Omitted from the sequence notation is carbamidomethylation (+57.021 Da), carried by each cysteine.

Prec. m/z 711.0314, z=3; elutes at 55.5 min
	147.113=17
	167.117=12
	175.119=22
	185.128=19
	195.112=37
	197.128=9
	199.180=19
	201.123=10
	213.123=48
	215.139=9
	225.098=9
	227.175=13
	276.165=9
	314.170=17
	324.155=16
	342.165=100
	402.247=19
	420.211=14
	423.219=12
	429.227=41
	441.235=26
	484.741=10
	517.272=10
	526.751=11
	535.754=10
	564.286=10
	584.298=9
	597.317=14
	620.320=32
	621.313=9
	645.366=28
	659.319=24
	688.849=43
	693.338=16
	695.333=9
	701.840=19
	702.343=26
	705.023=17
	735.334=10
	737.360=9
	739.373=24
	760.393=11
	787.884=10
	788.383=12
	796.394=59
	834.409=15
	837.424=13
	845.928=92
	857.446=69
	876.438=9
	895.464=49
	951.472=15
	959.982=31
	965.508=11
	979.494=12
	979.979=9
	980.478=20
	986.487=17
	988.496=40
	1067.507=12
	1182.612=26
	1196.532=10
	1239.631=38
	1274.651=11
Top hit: [Acetyl]-LGEVVNTHGPVEPDKDNIR
Certainty: fair, 75%
Labelled peaks: 175.119 -> y1 +R, 402.247 -> y3 +NI, 517.272 -> y4 +D, 645.366 -> y5 +K, 760.393 -> y6 +D, 857.446 -> y7 +P, 429.227 -> y7++, 986.487 -> y8 +E, 1182.612 -> y10 +PV, 1239.631 -> y11 +G, 620.320 -> y11++, 688.849 -> y12++ +H, 739.373 -> y13++ +T, 796.394 -> y14++ +N, 845.928 -> y15++ +V, 895.464 -> y16++ +V, 959.982 -> y17++ +E, 988.496 -> y18++ +G, 213.123 -> b2 +[Acetyl]-LG, 342.165 -> b3 +E, 441.235 -> b4 +V, 484.741 -> y8-H2O++, 787.884 -> y14-NH3++, 951.472 -> y17-NH3++, 979.494 -> y18-H2O++, 979.979 -> y18-NH3++, 195.112 -> b2-H2O, 324.155 -> b3-H2O, 423.219 -> b4-H2O, 185.128 -> a2, 314.170 -> a3, 705.023 -> p-H2O+++, 197.128 -> int PV, 788.383 -> y14-NH3++ isotope, 980.478 -> y18-NH3++ isotope

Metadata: organism=Mus musculus. Sample conditions: strain: C57BL/6; material: jejunum enterocytes. Proteolysis was carried out with trypsin. Fragmentation was done with HCD.